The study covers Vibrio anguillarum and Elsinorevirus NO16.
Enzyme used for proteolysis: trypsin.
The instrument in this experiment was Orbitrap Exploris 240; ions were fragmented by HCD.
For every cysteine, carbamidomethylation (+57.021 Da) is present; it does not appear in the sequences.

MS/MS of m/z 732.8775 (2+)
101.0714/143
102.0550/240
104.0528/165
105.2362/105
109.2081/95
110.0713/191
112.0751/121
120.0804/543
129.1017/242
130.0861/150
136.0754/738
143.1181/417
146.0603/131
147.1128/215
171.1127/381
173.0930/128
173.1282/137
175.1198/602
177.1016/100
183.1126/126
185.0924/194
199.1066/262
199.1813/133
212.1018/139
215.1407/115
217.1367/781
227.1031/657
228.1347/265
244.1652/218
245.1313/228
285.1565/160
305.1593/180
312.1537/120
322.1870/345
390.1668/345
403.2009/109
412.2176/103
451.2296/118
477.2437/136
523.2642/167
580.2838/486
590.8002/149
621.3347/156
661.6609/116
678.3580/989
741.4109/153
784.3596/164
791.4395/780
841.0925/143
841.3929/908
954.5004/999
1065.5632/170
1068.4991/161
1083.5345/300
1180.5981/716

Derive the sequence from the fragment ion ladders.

Precursor m/z 732.8775, charge 2+, neutral mass 1463.740 Da.

Here is the y series, read from the C-terminus and starting from water plus a proton (19.018):
y1 175.1198: +156.1020 = R
y2 322.1870: +147.0672 = F
y3 451.2296: +129.0426 = E
y5 621.3347: +170.1051 = perhaps A + V, or G + L/I (order unknown)
y6 678.3580: +57.0233 = G
y7 791.4395: +113.0815 = L/I
y8 954.5004: +163.0609 = Y
y9 1083.5345: +129.0341 = E
y10 1180.5981: +97.0636 = P
Gap between the last y ion and the whole peptide (MH+): 284.15 = perhaps Q + R (order unknown)

From the N-terminus, the b series, with one proton (1.007) as its origin:
b2 171.1127: +170.1054 = perhaps A + V, or G + L/I (order unknown)
b3 285.1565: +114.0438 = N

Sequence with mass gaps: <gap 170.1054>NPEYLG<gap 170.1051>EFR. L = Leu or Ile.

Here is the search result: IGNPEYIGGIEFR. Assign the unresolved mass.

- IG: calculated 170.106, observed 170.1054
- GI: calculated 170.106, observed 170.1051
Peptide mass: 1463.741 Da (calculated).

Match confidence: 99%
Ions assigned:
102.0550: Imm-E
120.0804: Imm-F
136.0754: Imm-Y
143.1181: a2
171.1127: b2
175.1198: y1
199.1066: internal-PE-CO
212.1018: internal-NP
227.1031: internal-PE
228.1347: internal-IGG
285.1565: b3
305.1593: y2-NH3
322.1870: y2
390.1668: internal-PEY
451.2296: y3
590.8002: y10(2+)
621.3347: y5
678.3580: y6
791.4395: y7
954.5004: y8
1083.5345: y9
1180.5981: y10